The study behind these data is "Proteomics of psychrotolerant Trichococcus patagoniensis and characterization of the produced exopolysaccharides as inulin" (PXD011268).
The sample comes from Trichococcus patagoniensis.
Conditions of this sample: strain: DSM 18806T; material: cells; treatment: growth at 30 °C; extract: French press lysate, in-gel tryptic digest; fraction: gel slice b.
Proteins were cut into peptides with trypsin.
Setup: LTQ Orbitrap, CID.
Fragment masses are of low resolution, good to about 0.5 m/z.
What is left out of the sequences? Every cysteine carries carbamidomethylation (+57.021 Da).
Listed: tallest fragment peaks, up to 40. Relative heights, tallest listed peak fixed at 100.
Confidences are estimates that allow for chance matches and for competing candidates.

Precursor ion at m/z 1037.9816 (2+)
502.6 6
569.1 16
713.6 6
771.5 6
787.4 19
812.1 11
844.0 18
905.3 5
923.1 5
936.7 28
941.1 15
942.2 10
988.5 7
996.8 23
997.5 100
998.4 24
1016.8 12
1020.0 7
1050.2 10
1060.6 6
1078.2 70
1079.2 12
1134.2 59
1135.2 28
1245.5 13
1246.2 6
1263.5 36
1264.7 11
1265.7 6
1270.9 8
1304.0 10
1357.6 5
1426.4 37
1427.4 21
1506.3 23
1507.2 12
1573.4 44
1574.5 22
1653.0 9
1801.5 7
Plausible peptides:
1. AMWLFYEHPESDFFGAK | 99%
Monoisotopic mass: 2073.9295 Da | Error: +9.2 ppm | Explained intensity: 83% | Backbone bonds with an ion: 8 of 16 | Organism: Trichococcus patagoniensis | Measured neutral mass: 2073.949 Da
Assignments: {"569.1": "y5", "713.6": "y12^2", "787.4": "y13^2", "812.1": "b6", "844.0": "y14^2", "923.1": "b7-H2O", "936.7": "y15^2", "941.1": "b7", "942.2": "b7 iso1", "997.5": "y9", "998.4": "y9 iso1", "1050.2": "a8", "1078.2": "b8", "1079.2": "b8 iso1", "1134.2": "y10", "1135.2": "y10 iso1", "1246.2": "y11-NH3", "1263.5": "y11", "1264.7": "y11 iso1", "1426.4": "y12", "1427.4": "y12 iso1", "1506.3": "b12", "1507.2": "b12 iso1", "1573.4": "y13", "1574.5": "y13 iso1"}